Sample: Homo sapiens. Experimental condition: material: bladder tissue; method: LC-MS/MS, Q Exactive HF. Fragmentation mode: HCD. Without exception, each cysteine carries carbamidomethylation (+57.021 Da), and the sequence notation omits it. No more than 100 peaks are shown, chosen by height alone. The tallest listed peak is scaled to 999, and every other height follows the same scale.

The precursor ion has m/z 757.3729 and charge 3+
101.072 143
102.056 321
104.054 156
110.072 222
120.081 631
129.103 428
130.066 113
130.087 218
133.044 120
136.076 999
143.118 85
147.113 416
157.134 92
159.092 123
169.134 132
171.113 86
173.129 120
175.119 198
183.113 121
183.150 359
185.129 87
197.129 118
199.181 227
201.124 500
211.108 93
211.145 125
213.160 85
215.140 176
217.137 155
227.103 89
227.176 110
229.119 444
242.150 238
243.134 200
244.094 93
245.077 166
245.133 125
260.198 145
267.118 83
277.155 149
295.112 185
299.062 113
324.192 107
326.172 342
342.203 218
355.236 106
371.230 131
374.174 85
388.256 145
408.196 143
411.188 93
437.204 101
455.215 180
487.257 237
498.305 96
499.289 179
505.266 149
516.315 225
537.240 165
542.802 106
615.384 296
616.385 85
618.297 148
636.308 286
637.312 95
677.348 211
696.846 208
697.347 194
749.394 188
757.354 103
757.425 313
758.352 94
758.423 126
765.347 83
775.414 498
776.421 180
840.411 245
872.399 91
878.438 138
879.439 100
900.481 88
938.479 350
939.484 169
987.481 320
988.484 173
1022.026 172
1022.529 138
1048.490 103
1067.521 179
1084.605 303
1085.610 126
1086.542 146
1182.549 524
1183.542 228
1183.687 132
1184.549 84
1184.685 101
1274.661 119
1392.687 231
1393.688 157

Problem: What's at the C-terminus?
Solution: K, that is, lysine.

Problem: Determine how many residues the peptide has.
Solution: The peptide has 18 residues.

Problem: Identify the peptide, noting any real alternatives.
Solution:
1. EVIYMIEPIDEYCVQQLK: 99%

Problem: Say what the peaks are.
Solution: 101.072 (immonium Q), 102.056 (a1), 104.054 (immonium M), 129.103 (y1-H2O), 130.087 (y1-NH3), 133.044 (immonium C(cam)), 136.076 (immonium Y), 147.113 (y1), 183.150 (internal PI-CO), 201.124 (a2), 211.108 (b2-H2O), 211.145 (internal PI), 213.160 (internal VI), 215.140 (internal IE-CO), 217.137 (internal MI-CO), 227.103 (internal EP), 229.119 (b2), 242.150 (internal QL), 243.134 (internal IE), 245.077 (internal DE), 245.133 (internal MI), 260.198 (y2), 267.118 (internal YM-CO), 277.155 (internal IY), 295.112 (internal YM), 324.192 (b3-H2O), 326.172 (internal PID), 342.203 (b3), 371.230 (y3-NH3), 374.174 (internal MIE), 388.256 (y3), 408.196 (internal IYM), 455.215 (internal EPID), 487.257 (b4-H2O), 498.305 (y4-H2O), 499.289 (y4-NH3), 505.266 (b4), 516.315 (y4), 537.240 (internal YMIE), 615.384 (y5), 616.385 (y5 isotope), 618.297 (b5-H2O), 636.308 (b5), 637.312 (b5 isotope), 696.846 (y11++), 697.347 (y11++ isotope), 749.394 (b6), 775.414 (y6), 776.421 (y6 isotope), 878.438 (b7), 879.439 (b7 isotope), 938.479 (y7), 939.484 (y7 isotope), 1067.521 (y8), 1182.549 (y9), 1392.687 (y11), 1393.688 (y11 isotope)

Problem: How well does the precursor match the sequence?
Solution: By calculation the m/z is 757.3743, which means an error of -1.8 ppm.